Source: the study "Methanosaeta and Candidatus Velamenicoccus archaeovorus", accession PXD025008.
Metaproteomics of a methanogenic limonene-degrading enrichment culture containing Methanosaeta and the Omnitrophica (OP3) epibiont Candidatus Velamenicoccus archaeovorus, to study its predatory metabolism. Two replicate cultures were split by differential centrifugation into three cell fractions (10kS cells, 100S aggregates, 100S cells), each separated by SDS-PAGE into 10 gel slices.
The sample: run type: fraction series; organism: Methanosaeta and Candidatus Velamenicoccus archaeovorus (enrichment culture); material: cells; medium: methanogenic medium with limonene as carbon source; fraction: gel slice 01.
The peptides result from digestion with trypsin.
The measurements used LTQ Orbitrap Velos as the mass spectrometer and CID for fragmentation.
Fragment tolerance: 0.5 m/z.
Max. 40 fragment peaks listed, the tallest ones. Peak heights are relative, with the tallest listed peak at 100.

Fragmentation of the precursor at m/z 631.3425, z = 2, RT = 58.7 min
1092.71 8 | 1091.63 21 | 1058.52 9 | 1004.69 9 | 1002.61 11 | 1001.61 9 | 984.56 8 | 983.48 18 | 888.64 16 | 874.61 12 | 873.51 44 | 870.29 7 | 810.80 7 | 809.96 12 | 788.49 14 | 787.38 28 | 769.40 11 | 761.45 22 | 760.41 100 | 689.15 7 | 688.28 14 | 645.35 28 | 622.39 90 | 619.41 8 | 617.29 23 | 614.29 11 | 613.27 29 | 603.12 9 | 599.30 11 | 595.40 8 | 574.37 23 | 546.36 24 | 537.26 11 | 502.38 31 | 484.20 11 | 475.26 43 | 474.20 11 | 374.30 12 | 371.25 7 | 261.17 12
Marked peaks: 261.17 = y3 | 371.25 = b4-H2O | 374.30 = y4 | 474.20 = a5 | 475.26 = y5 | 484.20 = b5-H2O | 502.38 = b5 | 546.36 = y11^2 | 574.37 = y6 | 599.30 = b6-H2O | 603.12 = y12^2 | 617.29 = b6 | 622.39 = parent-H2O^2 | 645.35 = y7 | 688.28 = b7 | 689.15 = b7 isotope | 760.41 = y8 | 761.45 = y8 isotope | 769.40 = b8-H2O | 787.38 = b8 | 788.49 = b8 isotope | 873.51 = y9 | 874.61 = y9 isotope | 983.48 = b10-H2O | 1001.61 = b10 | 1004.69 = y10 | 1058.52 = b11 | 1091.63 = y11 | 1092.71 = y11 isotope
Likeliest peptide: GLSMLDAVTIGGK, almost certain, 99%
Modifications: none
Theoretical neutral mass: 1260.6748 Da
Backbone bonds with an ion: 11 of 12
Measured neutral mass: 1260.670 Da